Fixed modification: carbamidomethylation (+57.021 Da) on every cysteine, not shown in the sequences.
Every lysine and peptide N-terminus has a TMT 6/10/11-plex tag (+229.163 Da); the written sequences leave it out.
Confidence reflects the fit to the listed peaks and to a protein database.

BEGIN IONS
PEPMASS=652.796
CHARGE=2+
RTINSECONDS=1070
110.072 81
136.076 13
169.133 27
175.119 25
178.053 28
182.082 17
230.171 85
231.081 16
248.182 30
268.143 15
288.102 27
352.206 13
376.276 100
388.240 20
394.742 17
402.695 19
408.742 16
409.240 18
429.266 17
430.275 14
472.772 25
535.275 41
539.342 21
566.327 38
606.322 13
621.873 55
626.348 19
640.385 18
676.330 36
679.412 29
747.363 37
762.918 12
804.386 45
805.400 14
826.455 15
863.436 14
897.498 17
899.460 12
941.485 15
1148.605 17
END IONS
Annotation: 136.076 is imm(Y) | 182.082 is y1+ | 230.171 is tag ion | 676.330 is b4+ | 747.363 is b5+ | 804.386 is b6+
Suggested sequence: CASQAGM(+15.99)TAY
Match confidence: 70%

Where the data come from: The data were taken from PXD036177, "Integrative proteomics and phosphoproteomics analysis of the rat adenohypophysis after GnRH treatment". Derived from Rattus norvegicus. Recorded for this sample: material: adenohypophysis; multiplexed conditions: negative control and GnRH (gonadorelin) treated. The proteins were cleaved with trypsin. The instrument in this experiment was Q Exactive HF; ions were fragmented by HCD.